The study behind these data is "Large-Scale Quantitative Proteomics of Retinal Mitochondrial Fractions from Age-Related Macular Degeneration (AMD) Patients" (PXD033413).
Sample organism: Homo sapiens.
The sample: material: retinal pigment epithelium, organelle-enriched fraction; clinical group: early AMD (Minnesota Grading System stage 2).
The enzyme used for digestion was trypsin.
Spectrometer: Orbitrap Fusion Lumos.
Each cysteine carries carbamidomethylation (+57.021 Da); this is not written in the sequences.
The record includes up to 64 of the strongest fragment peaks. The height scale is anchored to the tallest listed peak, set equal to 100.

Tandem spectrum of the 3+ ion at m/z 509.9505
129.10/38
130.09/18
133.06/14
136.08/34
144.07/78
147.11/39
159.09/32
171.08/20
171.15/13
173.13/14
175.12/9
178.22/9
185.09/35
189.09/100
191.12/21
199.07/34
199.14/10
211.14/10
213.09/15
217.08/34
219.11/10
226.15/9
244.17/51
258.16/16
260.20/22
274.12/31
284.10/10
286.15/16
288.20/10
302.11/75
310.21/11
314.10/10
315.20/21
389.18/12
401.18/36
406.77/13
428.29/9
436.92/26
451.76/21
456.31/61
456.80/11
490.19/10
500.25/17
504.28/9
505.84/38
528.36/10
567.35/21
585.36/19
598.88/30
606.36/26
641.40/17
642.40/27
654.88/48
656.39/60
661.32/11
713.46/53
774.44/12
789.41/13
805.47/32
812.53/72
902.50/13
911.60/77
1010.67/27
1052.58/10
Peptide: DTDWVVVKEPVIK
Chance of being right: 99%
Molecular formula: C71H114N16O21
Calculated monoisotopic mass: 1526.8344 Da
Cleavages seen: 10 of 12
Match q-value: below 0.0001
Source protein: Phosphatidylinositol 4-kinase type 2-alpha (PI4K2A, Q9BTU6)
Explained peaks: 129.10 [y1-H2O]; 130.09 [y1-NH3]; 147.11 [y1]; 159.09 [immonium W]; 171.15 [internal VV-CO]; 189.09 [a2]; 199.07 [b2-H2O]; 199.14 [internal VV]; 217.08 [b2]; 258.16 [internal WV-CO]; 260.20 [y2]; 274.12 [internal DW-CO]; 286.15 [internal WV]; 302.11 [internal DW]; 310.21 [internal PVI]; 314.10 [b3-H2O]; 401.18 [internal DWV]; 406.77 [y7++]; 456.31 [y4]; 500.25 [internal DWVV]; 504.28 [prec-NH3+++]; 505.84 [y9++]; 567.35 [y5-H2O]; 585.36 [y5]; 598.88 [y10++]; 656.39 [y11++]; 713.46 [y6]; 812.53 [y7]; 911.60 [y8]; 1010.67 [y9]